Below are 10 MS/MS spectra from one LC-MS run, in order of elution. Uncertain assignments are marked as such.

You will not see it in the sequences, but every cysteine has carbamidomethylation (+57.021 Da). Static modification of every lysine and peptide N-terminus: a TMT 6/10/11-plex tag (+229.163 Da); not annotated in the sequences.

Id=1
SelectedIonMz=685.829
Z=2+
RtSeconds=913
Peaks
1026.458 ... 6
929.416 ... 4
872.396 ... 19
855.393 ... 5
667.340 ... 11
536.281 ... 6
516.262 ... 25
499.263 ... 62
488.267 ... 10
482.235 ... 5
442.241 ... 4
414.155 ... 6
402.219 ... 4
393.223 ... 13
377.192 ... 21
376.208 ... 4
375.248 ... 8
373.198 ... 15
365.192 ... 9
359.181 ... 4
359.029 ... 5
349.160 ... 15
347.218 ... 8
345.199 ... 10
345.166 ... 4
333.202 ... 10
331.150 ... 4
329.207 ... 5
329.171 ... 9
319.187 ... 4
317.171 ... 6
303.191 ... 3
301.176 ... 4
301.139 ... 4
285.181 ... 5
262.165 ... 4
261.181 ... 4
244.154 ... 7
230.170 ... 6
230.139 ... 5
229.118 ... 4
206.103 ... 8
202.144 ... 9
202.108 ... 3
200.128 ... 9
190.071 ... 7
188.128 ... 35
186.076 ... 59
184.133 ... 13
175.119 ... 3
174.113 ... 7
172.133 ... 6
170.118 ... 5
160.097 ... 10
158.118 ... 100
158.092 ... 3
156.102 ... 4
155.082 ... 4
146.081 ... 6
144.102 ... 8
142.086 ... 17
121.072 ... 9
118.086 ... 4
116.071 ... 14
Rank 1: DGNPGSDGPP[Oxidation]GR - moderate, 70%
Matched peaks: 499.263 y5, 516.262 b3, 872.396 b7, 345.199 b1, 488.267 a3, 230.170 cleaved tag, 482.235 y5-NH3, 855.393 y9, 929.416 b8, 442.241 y4, 402.219 b2, 175.119 y1, 158.092 y1-NH3

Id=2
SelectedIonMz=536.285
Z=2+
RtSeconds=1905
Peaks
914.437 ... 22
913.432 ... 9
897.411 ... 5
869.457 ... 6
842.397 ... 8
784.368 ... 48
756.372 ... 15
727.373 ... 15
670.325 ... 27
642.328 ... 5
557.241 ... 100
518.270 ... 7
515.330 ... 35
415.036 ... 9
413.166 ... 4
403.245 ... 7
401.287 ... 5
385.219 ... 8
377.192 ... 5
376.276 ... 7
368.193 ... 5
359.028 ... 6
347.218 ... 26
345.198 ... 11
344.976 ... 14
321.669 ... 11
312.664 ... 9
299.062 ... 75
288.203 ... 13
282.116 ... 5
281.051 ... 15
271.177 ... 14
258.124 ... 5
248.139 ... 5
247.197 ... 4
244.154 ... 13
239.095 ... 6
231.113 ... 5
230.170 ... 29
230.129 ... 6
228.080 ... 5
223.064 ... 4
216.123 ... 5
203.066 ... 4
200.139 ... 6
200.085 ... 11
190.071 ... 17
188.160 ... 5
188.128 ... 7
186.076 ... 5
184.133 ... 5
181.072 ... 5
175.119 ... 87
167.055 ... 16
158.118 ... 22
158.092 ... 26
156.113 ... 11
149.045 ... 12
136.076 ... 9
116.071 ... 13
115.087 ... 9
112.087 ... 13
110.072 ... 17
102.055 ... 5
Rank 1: DDD[Dehydrated]LNLR - weak, 50% or DD[Dehydrated]DLNLR - weak, 40%
Matched peaks (first sequence): 557.241 b3, 175.119 y1, 784.368 b5, 515.330 y4, 230.170 cleaved tag, 670.325 b4, 158.092 y1-NH3, 756.372 a5, 727.373 y6, 271.177 y2-NH3, 288.203 y2, 112.087 immonium R-NH3, 345.198 b1, 385.219 y3-NH3, 642.328 a4

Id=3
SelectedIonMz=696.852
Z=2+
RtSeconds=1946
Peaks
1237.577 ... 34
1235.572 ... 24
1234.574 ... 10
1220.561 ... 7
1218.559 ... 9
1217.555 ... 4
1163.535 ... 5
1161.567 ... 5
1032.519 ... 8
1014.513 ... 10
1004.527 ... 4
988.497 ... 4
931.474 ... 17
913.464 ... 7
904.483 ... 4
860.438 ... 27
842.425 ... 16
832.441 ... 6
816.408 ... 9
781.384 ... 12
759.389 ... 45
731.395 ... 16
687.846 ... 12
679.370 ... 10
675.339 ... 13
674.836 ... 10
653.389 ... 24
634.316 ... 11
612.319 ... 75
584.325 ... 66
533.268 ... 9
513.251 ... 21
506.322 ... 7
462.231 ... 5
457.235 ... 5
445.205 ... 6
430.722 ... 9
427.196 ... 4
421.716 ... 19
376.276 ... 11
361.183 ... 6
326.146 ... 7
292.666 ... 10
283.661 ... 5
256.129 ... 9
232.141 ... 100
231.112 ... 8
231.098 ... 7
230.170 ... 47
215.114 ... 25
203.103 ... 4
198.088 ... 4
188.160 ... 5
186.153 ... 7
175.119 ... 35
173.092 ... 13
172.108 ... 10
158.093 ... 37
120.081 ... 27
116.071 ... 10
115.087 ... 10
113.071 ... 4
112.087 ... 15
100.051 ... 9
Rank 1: GD[Dehydrated]EVFTATEGR - moderate, 75% or GDE[Dehydrated]VFTATEGR - very weak, 10%
Matched peaks (first sequence): 232.141 y2, 612.319 b4, 584.325 a4, 230.170 cleaved tag, 759.389 b5, 158.093 y1-NH3, 175.119 y1, 860.438 b6, 120.081 immonium F, 215.114 y2-NH3, 513.251 b3, 931.474 b7, 731.395 a5, 842.425 b6-H2O, 112.087 immonium R-NH3, 173.092 int TA, 781.384 y7, 687.846 precursor-H2O^2+, 634.316 y6, 1014.513 b8-H2O, 533.268 y5, 1032.519 b8, 231.098 int TE, 913.464 b7-H2O, 361.183 y3, 832.441 a6, 445.205 y4-NH3, 1161.567 b9, 462.231 y4, 203.103 int TE-CO, 1004.527 a8

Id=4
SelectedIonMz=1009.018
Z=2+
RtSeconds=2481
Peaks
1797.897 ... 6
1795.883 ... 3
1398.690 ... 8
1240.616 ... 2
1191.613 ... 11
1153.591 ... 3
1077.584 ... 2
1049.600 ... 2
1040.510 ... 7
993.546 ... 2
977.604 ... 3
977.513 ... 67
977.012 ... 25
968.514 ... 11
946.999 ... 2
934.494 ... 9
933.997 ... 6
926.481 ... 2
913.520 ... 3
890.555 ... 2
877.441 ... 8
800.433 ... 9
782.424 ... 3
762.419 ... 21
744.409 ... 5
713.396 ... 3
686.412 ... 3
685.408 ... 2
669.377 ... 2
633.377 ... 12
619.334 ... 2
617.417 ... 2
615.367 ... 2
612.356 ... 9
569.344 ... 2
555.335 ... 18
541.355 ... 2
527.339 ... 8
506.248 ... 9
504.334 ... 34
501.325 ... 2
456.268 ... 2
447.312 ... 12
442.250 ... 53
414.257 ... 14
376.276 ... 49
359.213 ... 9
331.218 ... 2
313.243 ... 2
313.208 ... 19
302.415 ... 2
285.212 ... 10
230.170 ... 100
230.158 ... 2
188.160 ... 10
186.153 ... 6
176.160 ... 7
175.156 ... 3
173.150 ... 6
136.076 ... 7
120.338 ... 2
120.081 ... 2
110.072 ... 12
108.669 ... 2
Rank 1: M[Oxidation]EIGTSLYDEEGAK - very strong, 99%
Modified residues: oxidation on M1; Monoisotopic mass: 2016.0127 Da; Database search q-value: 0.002; Cleavage: one end was not made by the enzyme
Matched peaks: 230.170 cleaved tag, 977.513 b7, 442.250 b2-CH4SO, 376.276 y1, 504.334 y3, 977.012 precursor-CH4SO^2+, 762.419 y5, 555.335 b3-CH4SO, 447.312 y2, 633.377 y4, 1191.613 b9-CH4SO, 506.248 b2, 612.356 b4-CH4SO, 800.433 b6-CH4SO, 877.441 y6, 1398.690 y11, 1040.510 y7, 136.076 immonium Y, 744.409 y5-H2O, 1153.591 y8, 913.520 b7-CH4SO, 1240.616 y9, 619.334 b3, 615.367 y4-H2O

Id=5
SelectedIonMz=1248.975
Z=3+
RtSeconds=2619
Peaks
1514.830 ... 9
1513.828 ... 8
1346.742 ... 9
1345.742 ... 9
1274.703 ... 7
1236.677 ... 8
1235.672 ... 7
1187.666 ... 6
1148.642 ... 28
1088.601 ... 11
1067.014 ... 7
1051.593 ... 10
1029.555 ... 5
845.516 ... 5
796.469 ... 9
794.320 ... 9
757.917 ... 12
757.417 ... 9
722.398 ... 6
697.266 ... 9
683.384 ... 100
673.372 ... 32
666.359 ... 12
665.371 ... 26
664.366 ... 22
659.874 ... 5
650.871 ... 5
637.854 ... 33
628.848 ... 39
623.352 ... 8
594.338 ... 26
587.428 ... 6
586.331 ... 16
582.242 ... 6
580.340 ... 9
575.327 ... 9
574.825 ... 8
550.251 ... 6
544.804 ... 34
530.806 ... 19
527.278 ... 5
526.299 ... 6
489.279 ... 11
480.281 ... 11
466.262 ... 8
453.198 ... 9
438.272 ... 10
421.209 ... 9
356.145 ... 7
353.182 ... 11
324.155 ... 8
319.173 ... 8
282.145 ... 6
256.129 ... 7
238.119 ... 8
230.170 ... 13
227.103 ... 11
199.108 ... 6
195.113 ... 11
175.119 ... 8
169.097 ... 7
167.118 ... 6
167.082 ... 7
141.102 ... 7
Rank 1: NSLESQDVLTNQEDGPSISESPVLNIENEK isolated at M+1 - weak, 50%
Matched peaks: 544.804 y7^2+, 594.338 y8^2+, 1088.601 y7, 1187.666 y8

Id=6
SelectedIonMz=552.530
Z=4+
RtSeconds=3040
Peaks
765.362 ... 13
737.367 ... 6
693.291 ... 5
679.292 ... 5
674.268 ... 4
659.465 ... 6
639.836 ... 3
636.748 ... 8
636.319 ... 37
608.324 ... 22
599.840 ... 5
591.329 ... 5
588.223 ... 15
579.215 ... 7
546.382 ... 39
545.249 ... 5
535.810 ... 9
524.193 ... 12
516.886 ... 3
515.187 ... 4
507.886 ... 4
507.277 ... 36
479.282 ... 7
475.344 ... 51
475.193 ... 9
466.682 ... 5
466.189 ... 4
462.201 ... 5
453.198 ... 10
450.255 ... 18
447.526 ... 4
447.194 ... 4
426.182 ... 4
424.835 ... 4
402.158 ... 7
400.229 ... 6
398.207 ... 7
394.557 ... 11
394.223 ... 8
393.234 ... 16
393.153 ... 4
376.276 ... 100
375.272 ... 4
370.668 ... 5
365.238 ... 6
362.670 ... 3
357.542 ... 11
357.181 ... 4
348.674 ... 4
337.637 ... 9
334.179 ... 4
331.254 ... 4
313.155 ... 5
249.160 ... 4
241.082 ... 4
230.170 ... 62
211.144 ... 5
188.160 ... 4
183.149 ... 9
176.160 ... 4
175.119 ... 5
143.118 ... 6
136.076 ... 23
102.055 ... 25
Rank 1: unknown

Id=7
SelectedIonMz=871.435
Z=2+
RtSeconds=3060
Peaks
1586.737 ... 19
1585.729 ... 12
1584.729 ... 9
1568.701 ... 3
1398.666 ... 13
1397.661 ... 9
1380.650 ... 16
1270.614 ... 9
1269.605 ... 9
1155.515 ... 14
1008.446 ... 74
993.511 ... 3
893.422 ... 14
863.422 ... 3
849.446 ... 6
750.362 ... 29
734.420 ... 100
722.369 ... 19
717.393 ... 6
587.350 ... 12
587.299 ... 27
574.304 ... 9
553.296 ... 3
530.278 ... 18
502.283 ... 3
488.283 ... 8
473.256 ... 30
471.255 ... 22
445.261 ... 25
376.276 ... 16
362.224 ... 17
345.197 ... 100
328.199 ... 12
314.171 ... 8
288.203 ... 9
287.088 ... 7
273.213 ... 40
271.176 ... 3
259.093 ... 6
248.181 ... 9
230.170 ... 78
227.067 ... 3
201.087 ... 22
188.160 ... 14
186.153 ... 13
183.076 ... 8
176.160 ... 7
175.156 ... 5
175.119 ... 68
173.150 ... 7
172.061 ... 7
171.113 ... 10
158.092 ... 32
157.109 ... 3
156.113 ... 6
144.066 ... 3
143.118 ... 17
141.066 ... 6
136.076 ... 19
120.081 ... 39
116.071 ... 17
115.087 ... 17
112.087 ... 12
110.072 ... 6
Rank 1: DQGGYE[Methyl]DFVE[Methyl]GLR - strong, 90%
Modified residues: methylation on E6 and methylation on E10; Monoisotopic mass: 1740.8522 Da
Matched peaks: 345.197 b1, 734.420 y6, 230.170 cleaved tag, 1008.446 b7, 175.119 y1, 120.081 immonium F, 158.092 y1-NH3, 473.256 b2, 750.362 b5, 587.299 b4, 445.261 a2, 471.255 y4-NH3, 201.087 int E[Methyl]G, 722.369 a5, 136.076 immonium Y, 530.278 b3, 143.118 int GL-CO, 1380.650 y12-NH3, 1155.515 b8, 893.422 b6, 587.350 y5, 328.199 y3-NH3, 112.087 immonium R-NH3, 171.113 int GL, 1270.614 y11 iso1, 288.203 y2, 1269.605 y11, 488.283 y4, 183.076 int E[Methyl]G-H2O, 314.171 int E[Methyl]GL, 717.393 y6-NH3, 849.446 y7, 259.093 int E[Methyl]D, 271.176 y2-NH3, 502.283 a3, 157.109 y1-H2O

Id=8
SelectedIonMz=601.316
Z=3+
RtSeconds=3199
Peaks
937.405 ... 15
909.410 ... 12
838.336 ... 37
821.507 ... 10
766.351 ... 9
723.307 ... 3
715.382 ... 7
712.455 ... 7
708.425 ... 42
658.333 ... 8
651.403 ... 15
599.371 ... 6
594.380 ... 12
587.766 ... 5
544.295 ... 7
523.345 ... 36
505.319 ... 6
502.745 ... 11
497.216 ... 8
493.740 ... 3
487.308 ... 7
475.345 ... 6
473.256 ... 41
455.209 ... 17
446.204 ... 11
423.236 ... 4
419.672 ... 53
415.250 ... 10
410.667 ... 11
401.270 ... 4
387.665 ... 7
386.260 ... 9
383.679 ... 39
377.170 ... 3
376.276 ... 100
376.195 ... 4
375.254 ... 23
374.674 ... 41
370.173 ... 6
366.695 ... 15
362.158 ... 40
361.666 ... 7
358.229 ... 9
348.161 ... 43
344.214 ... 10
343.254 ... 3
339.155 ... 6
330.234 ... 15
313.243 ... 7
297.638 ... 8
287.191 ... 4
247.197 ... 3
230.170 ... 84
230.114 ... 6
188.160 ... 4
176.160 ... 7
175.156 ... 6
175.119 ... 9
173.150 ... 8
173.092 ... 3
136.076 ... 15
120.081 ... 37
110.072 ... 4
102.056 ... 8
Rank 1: GADPEDVITGAFK with an aluminium ion in place of three protons (+23.958 Da); the site is not settled - strong, 90%
Matched peaks: 376.276 y1, 230.170 cleaved tag, 838.336 b6, 120.081 immonium F, 523.345 y2, 651.403 y4, 330.234 a2, 937.405 b7, 909.410 a7, 594.380 y3, 358.229 b2, 497.216 b3, 102.056 immonium E, 230.114 int TGA, 287.191 b1, 723.307 b5

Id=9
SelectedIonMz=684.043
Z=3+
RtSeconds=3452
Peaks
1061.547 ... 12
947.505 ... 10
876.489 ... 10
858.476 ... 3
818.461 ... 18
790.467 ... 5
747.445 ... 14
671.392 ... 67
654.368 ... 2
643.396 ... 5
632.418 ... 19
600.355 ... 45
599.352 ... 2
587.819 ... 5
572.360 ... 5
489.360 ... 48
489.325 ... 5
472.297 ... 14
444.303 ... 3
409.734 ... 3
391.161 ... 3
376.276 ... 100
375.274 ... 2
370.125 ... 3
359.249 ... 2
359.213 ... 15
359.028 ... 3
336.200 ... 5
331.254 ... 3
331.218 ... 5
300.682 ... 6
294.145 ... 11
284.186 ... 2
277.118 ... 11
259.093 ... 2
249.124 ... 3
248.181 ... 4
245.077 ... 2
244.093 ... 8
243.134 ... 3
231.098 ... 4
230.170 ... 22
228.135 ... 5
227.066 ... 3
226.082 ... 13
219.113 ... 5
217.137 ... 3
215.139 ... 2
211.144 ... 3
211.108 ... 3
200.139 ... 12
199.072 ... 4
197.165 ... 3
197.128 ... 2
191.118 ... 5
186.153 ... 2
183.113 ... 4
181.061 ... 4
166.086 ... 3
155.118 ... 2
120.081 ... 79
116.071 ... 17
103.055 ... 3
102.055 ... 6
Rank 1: ELQAFENIEDE[Methyl]IK - strong, 90%
Modified residues: methylation on E11; Monoisotopic mass: 2049.1036 Da; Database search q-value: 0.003
Matched peaks: 376.276 y1, 120.081 immonium F, 671.392 b4, 489.360 y2, 600.355 b3, 230.170 cleaved tag, 632.418 y3, 818.461 b5, 359.213 b1, 472.297 b2, 747.445 y4, 226.082 int EN-H2O, 200.139 int NI-CO, 1061.547 b7, 277.118 int FE, 947.505 b6, 876.489 y5, 244.093 int EN, 102.055 immonium E, 572.360 a3, 191.118 int AF-CO, 228.135 int NI, 790.467 a5, 219.113 int AF, 643.396 a4, 331.218 a1, 231.098 int DE[Methyl]-CO, 227.066 int ED-H2O, 391.161 int FEN, 249.124 int FE-CO, 444.303 a2, 858.476 y5-H2O, 243.134 int IE, 359.249 y1-NH3, 245.077 int ED, 259.093 int DE[Methyl], 654.368 b4-NH3, 215.139 int IE-CO

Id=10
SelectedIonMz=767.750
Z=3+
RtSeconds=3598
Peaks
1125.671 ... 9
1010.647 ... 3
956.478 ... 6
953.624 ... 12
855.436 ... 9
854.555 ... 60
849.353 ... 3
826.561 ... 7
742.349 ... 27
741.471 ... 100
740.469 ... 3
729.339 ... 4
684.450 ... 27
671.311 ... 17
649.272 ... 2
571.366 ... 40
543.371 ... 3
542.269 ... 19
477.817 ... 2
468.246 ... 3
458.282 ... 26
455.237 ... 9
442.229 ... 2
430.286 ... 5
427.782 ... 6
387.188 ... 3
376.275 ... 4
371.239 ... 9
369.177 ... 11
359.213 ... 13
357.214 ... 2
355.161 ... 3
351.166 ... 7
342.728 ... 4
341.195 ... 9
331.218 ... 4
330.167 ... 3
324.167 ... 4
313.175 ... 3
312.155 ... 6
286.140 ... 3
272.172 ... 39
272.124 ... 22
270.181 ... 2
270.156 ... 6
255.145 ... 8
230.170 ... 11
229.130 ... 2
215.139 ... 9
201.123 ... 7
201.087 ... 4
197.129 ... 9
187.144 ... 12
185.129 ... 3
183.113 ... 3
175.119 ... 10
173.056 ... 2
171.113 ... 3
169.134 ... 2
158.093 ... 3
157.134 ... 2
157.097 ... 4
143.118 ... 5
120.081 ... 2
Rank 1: none found

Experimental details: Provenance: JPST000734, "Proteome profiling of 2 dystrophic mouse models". Sample source (organism): Mus musculus. The sample: strain: C57BL/6 background; material: tibialis anterior muscle; health: mixed: healthy and Duchenne muscular dystrophy models; time: 80 weeks of age; multiplexed genotypes: wild type, mdx, mdx52 (3 mice each); fraction: IEF fraction 20. Enzymatic digestion was performed using trypsin. Fragmentation was carried out by HCD, with Q Exactive as the instrument.